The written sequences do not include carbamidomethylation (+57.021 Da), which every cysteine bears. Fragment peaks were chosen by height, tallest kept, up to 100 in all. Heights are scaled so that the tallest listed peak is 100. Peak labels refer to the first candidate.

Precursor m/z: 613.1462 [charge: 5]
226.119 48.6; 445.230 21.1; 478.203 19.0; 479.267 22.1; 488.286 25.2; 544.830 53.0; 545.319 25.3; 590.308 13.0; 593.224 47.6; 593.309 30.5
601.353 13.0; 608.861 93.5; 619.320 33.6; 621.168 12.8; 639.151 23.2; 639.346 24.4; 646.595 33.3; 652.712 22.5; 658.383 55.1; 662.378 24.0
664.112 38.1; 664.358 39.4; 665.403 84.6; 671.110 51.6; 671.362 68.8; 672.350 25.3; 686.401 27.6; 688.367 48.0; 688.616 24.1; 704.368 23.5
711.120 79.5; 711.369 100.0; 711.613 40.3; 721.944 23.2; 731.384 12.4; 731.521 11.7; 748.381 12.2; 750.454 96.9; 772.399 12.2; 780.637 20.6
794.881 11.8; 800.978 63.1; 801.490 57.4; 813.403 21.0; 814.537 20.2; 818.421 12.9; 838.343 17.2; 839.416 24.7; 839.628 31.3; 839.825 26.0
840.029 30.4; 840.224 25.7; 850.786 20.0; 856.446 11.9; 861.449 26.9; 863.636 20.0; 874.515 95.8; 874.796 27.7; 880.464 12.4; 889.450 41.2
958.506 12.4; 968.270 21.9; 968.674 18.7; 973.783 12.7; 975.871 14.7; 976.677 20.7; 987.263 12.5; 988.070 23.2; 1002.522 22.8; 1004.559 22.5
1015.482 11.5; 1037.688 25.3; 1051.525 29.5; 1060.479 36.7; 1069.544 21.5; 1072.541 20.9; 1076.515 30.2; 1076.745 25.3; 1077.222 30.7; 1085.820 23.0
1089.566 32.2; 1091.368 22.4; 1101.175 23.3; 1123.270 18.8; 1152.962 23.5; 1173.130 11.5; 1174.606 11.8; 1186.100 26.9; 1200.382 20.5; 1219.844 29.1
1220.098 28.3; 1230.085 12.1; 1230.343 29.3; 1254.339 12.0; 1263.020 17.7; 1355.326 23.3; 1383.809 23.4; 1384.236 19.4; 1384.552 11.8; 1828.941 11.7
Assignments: 488.286 [y8 2+], 544.830 [y9 2+ +L], 608.861 [y10 2+ +Q], 665.403 [y11 2+ +L], 721.944 [y12 2+ +I], 750.454 [y13 2+ +G], 800.978 [y14 2+ +T], 874.515 [y15 2+ +F], 658.383 [y17 3+ +PQ], 479.267 [b4], 593.309 [b5 +N], 818.421 [b7 +PQ], 889.450 [b8 +A], 445.230 [b8 2+], 1089.566 [b10 +LS], 731.384 [b13 2+ +PQF], 672.350 [b6-H2O], 1072.541 [b10-NH3], 1828.941 [b17-NH3]
Putative peptide: DIIHNPQALSPQFTGILQLLQSRTSRK (high)
Error: +3.7 ppm; Intensity explained: 28%; Protein match: Integrator complex subunit 3 (INTS3, Q68E01); Position in protein: 274-300; Species: Homo sapiens; Residues the ladder does not order: D1-H4, P6-Q7, L9-S10, P11-Q12, L20-K27

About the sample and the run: The sample was prepared from Homo sapiens. Experimental condition: strain: U2OS; treatment: hydroxyurea; time: 2 h; extract: His10-SUMO-2 conjugate purification (denaturing). Digestion: trypsin. The fragments were produced by HCD.